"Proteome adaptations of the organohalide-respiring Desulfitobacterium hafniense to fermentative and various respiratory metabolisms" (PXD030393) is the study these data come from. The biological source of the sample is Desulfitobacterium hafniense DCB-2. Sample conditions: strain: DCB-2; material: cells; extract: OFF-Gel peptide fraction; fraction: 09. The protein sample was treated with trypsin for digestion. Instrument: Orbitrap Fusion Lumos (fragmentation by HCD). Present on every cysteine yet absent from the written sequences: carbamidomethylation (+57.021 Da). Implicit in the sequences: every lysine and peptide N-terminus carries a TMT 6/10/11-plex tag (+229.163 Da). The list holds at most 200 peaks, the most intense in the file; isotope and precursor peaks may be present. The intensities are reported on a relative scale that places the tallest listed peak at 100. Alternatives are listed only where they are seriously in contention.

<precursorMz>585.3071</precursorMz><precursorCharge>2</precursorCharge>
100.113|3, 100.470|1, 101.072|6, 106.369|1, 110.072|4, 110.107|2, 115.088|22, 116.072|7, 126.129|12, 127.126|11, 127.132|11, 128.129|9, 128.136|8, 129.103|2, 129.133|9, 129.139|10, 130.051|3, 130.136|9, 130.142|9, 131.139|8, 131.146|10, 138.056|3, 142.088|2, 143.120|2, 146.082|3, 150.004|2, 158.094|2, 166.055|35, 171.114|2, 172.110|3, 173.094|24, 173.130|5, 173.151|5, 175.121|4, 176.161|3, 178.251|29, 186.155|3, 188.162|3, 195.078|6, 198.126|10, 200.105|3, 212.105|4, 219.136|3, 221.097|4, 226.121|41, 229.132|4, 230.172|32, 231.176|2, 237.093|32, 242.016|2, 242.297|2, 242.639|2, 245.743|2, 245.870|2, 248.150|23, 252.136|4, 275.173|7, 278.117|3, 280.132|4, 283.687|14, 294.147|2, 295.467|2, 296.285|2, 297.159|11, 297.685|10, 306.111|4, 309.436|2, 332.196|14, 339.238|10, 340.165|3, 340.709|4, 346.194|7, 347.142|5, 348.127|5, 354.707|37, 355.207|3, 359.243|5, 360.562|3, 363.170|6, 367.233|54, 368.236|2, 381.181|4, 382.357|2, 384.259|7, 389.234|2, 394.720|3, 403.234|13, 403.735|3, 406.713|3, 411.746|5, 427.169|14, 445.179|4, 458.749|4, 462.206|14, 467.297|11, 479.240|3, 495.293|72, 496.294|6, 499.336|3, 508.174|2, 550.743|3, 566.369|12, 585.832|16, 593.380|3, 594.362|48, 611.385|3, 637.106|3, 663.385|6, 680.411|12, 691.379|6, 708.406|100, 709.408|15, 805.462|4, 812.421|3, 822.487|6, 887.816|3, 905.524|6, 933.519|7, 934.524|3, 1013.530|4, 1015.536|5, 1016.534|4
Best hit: HQVNPQAM[Oxidation]
Est. probability: 99%
Alternative assignments: -
Mods: oxidation on M8; Theoretical neutral mass: 1168.5862 Da; Bond coverage: 7 of 7; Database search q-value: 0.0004; Species: Desulfitobacterium hafniense; Precursor neutral mass: 1168.600 Da; Cleavage: one end was not made by the enzyme
Fragment annotation: 101.072: immonium Q, 110.072: immonium H, 126.129: reporter, 127.126: reporter, 127.132: reporter, 128.129: reporter, 128.136: reporter, 129.133: reporter, 129.139: reporter, 130.136: reporter, 130.142: reporter, 131.139: reporter, 131.146: reporter, 166.055: y1+, 172.110: int QA-CO, 173.094: y2-CH4SO+, 198.126: int PQ-CO, 200.105: int QA, 212.105: int NP, 226.121: int PQ, 230.172: intact tag, 231.176: intact tag iso1, 237.093: y2+, 297.159: int PQA, 339.238: a1+, 340.165: int NPQ, 346.194: b4-NH3++, 347.142: y3-H2O+, 348.127: y3-NH3+, 354.707: b4++, 355.207: b4++ iso1, 367.233: b1+, 368.236: b1+ iso1, 394.720: b5-NH3++, 403.234: b5++, 403.735: b5++ iso1, 445.179: y4-NH3+, 458.749: b6-NH3++, 462.206: y4+, 467.297: a2+, 495.293: b2+, 496.294: b2+ iso1, 566.369: a3+, 594.362: b3+, 680.411: a4+, 691.379: b4-NH3+, 708.406: b4+, 709.408: b4+ iso1, 805.462: b5+, 905.524: a6+, 933.519: b6+, 934.524: b6+ iso1